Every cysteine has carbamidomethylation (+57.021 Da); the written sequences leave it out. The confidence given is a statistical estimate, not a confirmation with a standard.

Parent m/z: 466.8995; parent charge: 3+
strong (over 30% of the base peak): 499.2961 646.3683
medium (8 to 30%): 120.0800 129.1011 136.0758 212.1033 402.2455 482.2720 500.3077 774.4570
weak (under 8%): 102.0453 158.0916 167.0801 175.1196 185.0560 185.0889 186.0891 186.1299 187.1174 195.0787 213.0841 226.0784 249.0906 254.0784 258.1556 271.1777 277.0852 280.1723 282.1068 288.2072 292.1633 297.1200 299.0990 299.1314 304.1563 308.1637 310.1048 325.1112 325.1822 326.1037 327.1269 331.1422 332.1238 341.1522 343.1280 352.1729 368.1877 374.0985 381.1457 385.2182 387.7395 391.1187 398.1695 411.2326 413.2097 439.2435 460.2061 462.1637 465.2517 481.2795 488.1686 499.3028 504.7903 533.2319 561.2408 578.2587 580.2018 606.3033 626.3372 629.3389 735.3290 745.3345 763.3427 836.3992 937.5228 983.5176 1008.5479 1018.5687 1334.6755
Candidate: M(ox)ENAYKFPNLR
Confidence: 99%
Modified residues: oxidation on M1; Elemental formula: C62H95N17O18S; Error: +0.4 ppm; Intensity explained: 68%; Bond coverage: 10 of 10; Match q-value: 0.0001; Protein's organism: Oryctolagus cuniculus; Neutral mass: 1397.677 Da; Order not shown by the fragments: none
Fragment matches:
imm. F	120.0800
imm. Y	136.0758
y1-NH3	158.0916
y1	175.1196
int NA	186.0891
int PN	212.1033
a2	249.0906
y2-NH3	271.1777
b2	277.0852
y2	288.2072
int YK	292.1633
b3-CH4SO	327.1269
b3-NH3	374.0985
y3-NH3	385.2182
y6²⁺	387.7395
b4-CH4SO	398.1695
y3	402.2455
b4	462.1637
y4-NH3	482.2720
y4	499.2961
y8²⁺	504.7903
y10²⁺	626.3372
y5-NH3	629.3389
y5	646.3683
y6	774.4570
b7-CH4SO	836.3992
y7	937.5228
y8	1008.5479

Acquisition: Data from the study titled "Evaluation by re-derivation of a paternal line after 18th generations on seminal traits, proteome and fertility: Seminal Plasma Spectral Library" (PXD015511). Source species: Oryctolagus cuniculus. Conditions of this sample: strain: paternal line R; material: seminal plasma; extract: 1D SDS-PAGE gel slices, in-gel trypsin digest. Protease used: trypsin. The experiment used TripleTOF 5600 as its mass spectrometer.